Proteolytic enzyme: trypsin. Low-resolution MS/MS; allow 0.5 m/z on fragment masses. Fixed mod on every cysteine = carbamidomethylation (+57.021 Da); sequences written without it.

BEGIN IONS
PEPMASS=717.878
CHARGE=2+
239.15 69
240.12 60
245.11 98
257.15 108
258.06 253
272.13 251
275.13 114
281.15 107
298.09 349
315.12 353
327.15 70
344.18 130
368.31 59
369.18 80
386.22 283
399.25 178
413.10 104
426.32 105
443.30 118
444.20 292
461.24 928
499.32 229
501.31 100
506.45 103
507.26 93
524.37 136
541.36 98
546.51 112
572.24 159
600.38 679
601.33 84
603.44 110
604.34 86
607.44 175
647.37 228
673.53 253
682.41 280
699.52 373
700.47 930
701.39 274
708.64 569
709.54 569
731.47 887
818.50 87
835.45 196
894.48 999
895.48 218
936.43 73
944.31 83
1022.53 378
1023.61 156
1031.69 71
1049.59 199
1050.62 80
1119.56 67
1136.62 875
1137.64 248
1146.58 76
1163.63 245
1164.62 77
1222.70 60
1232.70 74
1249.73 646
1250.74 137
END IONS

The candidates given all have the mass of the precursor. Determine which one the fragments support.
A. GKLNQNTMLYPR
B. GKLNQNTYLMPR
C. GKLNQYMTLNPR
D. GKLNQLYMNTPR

C = GKLNQYMTLNPR.

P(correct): 99%
Fragment annotation: y2 272.13, y3 386.22, y4 499.32, y5 600.38, y6 731.47, y7 894.48, y8 1022.53, y9 1136.62, y10 1249.73, b5 541.36, b7 835.45, b8 936.43, b9 1049.59, b10 1163.63, y3-H2O 368.31, y3-NH3 369.18, y9-NH3 1119.56, b3-H2O 281.15, b5-NH3 524.37, b7-NH3 818.50, b9-H2O 1031.69, b10-NH3 1146.58, parent-H2O++ 708.64, y5 M+1 601.33, y7 M+1 895.48, y8 M+1 1023.61, b9 M+1 1050.62, y9 M+1 1137.64, b10 M+1 1164.62, y10 M+1 1250.74